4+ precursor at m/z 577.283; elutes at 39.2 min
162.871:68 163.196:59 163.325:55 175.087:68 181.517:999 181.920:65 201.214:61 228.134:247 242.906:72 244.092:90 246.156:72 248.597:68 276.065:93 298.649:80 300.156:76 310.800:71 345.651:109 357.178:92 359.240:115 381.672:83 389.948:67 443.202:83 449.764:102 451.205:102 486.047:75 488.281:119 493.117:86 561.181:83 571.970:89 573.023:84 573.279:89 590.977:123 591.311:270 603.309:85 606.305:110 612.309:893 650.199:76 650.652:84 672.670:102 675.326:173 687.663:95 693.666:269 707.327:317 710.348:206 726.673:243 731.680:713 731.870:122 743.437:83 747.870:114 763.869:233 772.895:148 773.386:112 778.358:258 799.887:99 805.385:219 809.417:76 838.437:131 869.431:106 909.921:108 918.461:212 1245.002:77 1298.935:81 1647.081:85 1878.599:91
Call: INEDPKDAM[+15.9949]LREFQDEIAR, firm, 99%
Calculated mass: 2305.1009 Da
Explained intensity: 37%
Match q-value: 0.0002
Measured neutral mass: 2305.103 Da
Marked peaks:
mz,ion
612.31,y15+++
731.68,y18+++
693.67,y17+++
228.13,b2
805.39,y13++
488.28,y4
359.24,y3
747.87,y12++
773.39,y13-CH4SO++
909.92,b15++
869.43,y14++
687.66,b17+++
357.18,b3
573.28,precursor-NH3++++ 13C
603.31,y5
650.65,y16+++
573.02,precursor-NH3++++
246.16,y2

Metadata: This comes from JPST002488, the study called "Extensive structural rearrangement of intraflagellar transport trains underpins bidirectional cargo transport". The sample was prepared from Chlamydomonas reinhardtii. Conditions of this sample: strain: CC-4422 (dhc1b-3, mt+); genotype: dhc1b-3 temperature-sensitive dynein-2 heavy chain mutant; material: cilia; treatment: 34 °C for 10 hours, in situ DSSO cross-linking; medium: Tris-acetate-phosphate (TAP); extract: DSSO cross-linked peptides, size exclusion chromatography fraction; fraction: SEC C4. Proteolysis: trypsin. Data were collected on Orbitrap Eclipse.